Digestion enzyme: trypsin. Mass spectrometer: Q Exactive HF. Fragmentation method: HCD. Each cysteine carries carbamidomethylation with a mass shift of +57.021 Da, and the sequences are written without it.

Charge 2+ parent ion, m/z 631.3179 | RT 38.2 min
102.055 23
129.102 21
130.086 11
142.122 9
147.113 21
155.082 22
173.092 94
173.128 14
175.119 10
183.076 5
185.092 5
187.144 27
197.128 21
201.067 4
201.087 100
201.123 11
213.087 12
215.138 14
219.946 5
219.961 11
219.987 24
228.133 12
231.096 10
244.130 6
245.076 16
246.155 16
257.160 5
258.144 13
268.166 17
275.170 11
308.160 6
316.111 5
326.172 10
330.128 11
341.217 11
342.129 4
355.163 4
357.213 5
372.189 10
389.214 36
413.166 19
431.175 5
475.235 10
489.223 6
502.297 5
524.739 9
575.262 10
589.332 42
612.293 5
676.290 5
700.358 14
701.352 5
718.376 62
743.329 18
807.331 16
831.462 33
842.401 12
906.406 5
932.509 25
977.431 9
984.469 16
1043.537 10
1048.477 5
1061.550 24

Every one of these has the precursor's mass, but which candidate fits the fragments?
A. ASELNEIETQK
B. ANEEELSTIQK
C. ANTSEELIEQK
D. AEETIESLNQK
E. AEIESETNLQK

The answer is D. Number of matched b and y ions: 2 for A, 2 for B, 2 for C, 12 for D and 5 for E.

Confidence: near certain
Ion assignments: imm. E at 102.06 | y1-H2O at 129.10 | y1-NH3 at 130.09 | y1 at 147.11 | a2 at 173.09 | internal SL-CO at 173.13 | b2-H2O at 183.08 | internal TI-CO at 187.14 | internal TI-H2O at 197.13 | b2 at 201.09 | internal SL at 201.12 | internal ET-H2O at 213.09 | internal TI at 215.14 | internal LN at 228.13 | internal ET at 231.10 | y2-H2O at 257.16 | y2-NH3 at 258.14 | y2 at 275.17 | b3 at 330.13 | y3-NH3 at 372.19 | y3 at 389.21 | b4-H2O at 413.17 | b4 at 431.18 | y4 at 502.30 | y5 at 589.33 | y6-H2O at 700.36 | y6-NH3 at 701.35 | y6 at 718.38 | y7 at 831.46 | y8 at 932.51 | y9-H2O at 1043.54 | y9 at 1061.55